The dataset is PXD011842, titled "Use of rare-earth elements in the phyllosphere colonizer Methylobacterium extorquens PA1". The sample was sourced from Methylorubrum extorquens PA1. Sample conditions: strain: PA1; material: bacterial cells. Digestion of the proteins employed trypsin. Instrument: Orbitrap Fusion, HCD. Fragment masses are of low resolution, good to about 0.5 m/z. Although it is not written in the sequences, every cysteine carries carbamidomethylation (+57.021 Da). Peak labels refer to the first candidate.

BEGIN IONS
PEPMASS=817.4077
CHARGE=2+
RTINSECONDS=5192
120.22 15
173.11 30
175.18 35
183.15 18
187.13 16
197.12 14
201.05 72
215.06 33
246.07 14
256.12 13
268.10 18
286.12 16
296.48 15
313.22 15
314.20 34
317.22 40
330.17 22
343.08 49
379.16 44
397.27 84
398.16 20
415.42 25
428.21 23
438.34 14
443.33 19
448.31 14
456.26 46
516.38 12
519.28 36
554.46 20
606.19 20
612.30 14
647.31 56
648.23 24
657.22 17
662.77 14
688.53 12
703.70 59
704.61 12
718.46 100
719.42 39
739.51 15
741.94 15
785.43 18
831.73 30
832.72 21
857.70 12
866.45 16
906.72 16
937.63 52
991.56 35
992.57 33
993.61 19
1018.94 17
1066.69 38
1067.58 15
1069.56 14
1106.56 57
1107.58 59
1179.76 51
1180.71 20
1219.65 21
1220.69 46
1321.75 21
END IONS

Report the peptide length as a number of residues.
15 residues.

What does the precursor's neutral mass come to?
The calculation (m/z − 1.00728) × 2 returns 1632.801 Da.

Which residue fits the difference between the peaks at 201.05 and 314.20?
The observed gap, 113.15, agrees with the residue mass of leucine or isoleucine (L/I), 113.08.

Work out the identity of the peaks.
175.18: y1 | 246.07: y2 | 317.22: y3 | 448.31: y4 | 519.28: y5 | 647.31: y6 | 718.46: y7 | 991.56: y9 | 1106.56: y10 | 1219.65: y11 | 201.05: b2 | 314.20: b3 | 183.15: b2-H2O | 397.27: b4-H2O | 785.43: b7-H2O | 173.11: a2 | 286.12: a3 | 398.16: b4-H2O 13C | 648.23: y6 13C | 719.42: y7 13C

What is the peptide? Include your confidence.
EALTLDCLAQAMAAR
Confidence in the match: 0.99

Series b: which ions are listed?
b2 and b3.

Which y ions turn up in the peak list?
y1, y2, y3, y4, y5, y6, y7, y9, y10 and y11.

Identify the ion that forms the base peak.
m/z 718.46 is identified as y7, representing the last 7 residues (AQAMAAR), charge 1+.